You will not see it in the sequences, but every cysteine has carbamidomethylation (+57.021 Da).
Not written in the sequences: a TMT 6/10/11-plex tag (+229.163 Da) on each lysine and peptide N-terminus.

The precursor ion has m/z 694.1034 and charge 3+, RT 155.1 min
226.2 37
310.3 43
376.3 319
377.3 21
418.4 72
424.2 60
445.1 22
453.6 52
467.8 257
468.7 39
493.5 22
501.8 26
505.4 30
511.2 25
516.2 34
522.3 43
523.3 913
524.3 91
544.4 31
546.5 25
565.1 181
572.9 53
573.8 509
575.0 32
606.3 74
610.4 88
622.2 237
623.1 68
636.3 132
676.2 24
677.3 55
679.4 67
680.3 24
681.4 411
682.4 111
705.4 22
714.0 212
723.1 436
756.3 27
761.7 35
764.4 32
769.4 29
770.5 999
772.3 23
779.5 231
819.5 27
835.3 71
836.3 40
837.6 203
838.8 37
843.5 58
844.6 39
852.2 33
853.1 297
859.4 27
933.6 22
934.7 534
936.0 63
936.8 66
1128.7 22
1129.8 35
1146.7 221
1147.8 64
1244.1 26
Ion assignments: 376.3 [y1 +K], 523.3 [y2 +F], 636.3 [y3 +L], 837.6 [y5 +NS], 1146.7 [y8 +PLV], 573.8 [y8^2], 511.2 [b3 +APL], 610.4 [b4 +V], 681.4 [b5 +A], 934.7 [b8 +PGV], 467.8 [b8^2], 572.9 [b10^2 +PL], 622.2 [b11^2 +V], 679.4 [b12^2 +N], 723.1 [b13^2 +S], 779.5 [b14^2 +L], 853.1 [b15^2 +F], 505.4 [y2-H2O], 705.4 [y4-H2O], 819.5 [y5-H2O], 565.1 [y8-H2O^2], 714.0 [b13-H2O^2], 770.5 [b14-H2O^2], 377.3 [y1 13C], 524.3 [y2 13C], 682.4 [b5 13C], 1147.8 [y8 13C]
Top hit: APLVAPGVPLVNSLFK, 0.99
Mods: only the fixed ones; Calculated monoisotopic mass: 2079.2862 Da; Mass error: +1.1 ppm; Share of listed intensity explained: 82%; Bond coverage: 10 of 15; Measured neutral mass: 2079.288 Da; Residues whose order the peaks leave open: A1-L3, P6-V8, P9-L10

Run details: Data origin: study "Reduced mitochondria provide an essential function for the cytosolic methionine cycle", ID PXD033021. The sample analysed here came from Paratrimastix pyriformis. Proteolytic enzyme: trypsin. Mass spectrometer: Orbitrap Fusion. Fragmentation method: CID. The fragment scans are low resolution (about ±0.5 m/z).